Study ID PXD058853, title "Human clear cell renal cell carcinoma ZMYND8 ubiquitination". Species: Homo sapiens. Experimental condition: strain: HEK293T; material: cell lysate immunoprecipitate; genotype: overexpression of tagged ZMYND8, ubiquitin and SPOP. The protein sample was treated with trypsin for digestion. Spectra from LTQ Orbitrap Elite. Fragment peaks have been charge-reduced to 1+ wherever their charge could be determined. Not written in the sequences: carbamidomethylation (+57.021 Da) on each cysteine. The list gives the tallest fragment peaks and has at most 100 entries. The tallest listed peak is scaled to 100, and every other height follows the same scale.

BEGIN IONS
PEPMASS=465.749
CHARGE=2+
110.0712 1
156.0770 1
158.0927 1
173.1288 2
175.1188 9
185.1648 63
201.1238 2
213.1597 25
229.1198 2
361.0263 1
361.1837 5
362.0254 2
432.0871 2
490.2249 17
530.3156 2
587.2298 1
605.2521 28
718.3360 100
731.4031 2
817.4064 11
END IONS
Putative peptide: LVLDEADR [about even, 50%]; or LVIDEADR [about even, 50%]
Observed mass: 929.483 Da
Fragment assignments (best match):
y6	718.34
a2	185.16
y5	605.25
b2	213.16
y4	490.22
y7	817.41
y1	175.12
y3	361.18
internal LD	229.12
internal LD-CO	201.12
y1-NH3	158.09